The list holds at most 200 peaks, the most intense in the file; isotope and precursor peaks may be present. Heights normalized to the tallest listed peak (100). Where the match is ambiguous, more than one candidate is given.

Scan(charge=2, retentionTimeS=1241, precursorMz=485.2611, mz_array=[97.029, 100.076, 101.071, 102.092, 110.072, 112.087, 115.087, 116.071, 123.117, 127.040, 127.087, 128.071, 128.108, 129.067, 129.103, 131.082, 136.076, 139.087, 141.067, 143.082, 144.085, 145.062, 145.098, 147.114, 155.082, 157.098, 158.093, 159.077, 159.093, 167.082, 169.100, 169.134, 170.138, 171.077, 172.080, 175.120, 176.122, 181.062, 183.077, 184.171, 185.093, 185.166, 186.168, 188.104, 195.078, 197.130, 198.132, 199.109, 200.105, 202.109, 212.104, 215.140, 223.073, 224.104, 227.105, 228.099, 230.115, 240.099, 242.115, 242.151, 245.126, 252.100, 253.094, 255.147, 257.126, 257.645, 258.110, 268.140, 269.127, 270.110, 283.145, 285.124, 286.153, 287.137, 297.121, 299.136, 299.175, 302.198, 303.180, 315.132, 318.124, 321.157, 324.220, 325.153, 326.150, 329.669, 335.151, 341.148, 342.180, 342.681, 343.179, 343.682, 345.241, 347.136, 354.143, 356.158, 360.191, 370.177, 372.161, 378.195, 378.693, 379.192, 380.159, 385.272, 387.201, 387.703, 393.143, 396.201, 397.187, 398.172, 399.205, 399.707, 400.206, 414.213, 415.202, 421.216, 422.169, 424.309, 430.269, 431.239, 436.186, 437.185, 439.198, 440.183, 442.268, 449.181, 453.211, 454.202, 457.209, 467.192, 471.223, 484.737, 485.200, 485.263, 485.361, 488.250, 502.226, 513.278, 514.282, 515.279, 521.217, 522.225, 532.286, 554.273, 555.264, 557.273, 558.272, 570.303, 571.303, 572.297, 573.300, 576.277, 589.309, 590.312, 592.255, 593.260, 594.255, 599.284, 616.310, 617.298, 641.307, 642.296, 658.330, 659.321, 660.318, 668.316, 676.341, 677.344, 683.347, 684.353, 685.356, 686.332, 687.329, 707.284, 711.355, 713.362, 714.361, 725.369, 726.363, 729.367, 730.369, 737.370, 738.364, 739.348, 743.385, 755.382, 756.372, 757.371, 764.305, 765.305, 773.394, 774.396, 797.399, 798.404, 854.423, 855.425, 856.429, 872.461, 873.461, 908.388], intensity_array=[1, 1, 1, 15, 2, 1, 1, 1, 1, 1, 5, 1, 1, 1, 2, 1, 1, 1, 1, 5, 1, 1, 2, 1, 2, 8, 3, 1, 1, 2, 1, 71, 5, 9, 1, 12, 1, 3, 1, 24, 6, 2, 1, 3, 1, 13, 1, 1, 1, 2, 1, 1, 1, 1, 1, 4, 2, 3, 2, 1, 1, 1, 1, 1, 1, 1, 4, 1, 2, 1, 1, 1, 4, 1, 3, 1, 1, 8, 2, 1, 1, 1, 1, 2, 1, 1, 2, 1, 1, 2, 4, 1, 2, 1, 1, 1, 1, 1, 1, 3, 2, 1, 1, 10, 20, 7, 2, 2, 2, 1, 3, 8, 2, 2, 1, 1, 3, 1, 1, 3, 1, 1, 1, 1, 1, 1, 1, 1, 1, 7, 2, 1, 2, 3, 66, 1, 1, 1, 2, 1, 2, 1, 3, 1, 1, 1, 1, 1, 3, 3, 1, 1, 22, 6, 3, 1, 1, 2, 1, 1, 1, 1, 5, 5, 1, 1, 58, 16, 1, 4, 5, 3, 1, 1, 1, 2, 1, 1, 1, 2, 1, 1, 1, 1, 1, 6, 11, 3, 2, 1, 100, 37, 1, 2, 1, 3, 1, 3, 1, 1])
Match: PVPSGTQQR, probability 99%
Mods: none
Elemental formula: C40H68N14O14
Theoretical neutral mass: 968.5039 Da
Error: +3.8 ppm
Share of listed intensity explained: 57%
From protein: Basement membrane-specific heparan sulfate proteoglycan core protein (HSPG2, P98160)
Location: 1717-1725
Residues whose order the peaks leave open: none
Annotation: 101.071 (imm. Q) | 112.087 (imm. R-NH3) | 131.082 (internal GT-CO) | 141.067 (internal GT-H2O) | 145.062 (internal SG) | 157.098 (internal PS-CO) | 158.093 (y1-NH3) | 159.077 (internal GT) | 167.082 (internal PS-H2O) | 169.134 (a2) | 170.138 (a2 M+1) | 175.120 (y1) | 176.122 (y1 M+1) | 185.093 (internal PS) | 197.130 (b2) | 198.132 (b2 M+1) | 212.104 (internal TQ-H2O) | 224.104 (internal PSG-H2O) | 230.115 (internal TQ) | 242.115 (internal PSG) | 257.126 (internal QQ) | 269.127 (internal GTQ-H2O) | 286.153 (y2-NH3) | 287.137 (internal GTQ) | 303.180 (y2) | 329.669 (y6-H2O++) | 378.195 (y7-H2O++) | 387.201 (y7++) | 387.703 (y7++ M+1) | 414.213 (y3-NH3) | 431.239 (y3) | 471.223 (internal PSGTQ) | 485.263 (p++) | 532.286 (y4) | 571.303 (y5-H2O) | 589.309 (y5) | 590.312 (y5 M+1) | 599.284 (internal PSGTQQ) | 658.330 (y6-H2O) | 659.321 (y6-NH3) | 676.341 (y6) | 677.344 (y6 M+1) | 755.382 (y7-H2O) | 756.372 (y7-NH3) | 757.371 (y7-NH3 M+1) | 773.394 (y7) | 774.396 (y7 M+1) | 872.461 (y8) | 873.461 (y8 M+1)

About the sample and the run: The sample under study is from Homo sapiens. The sample: material: decellularized lung tissue. Protein cleavage by trypsin. Mass spectrometer: Orbitrap Fusion Lumos. Fragmentation method: HCD.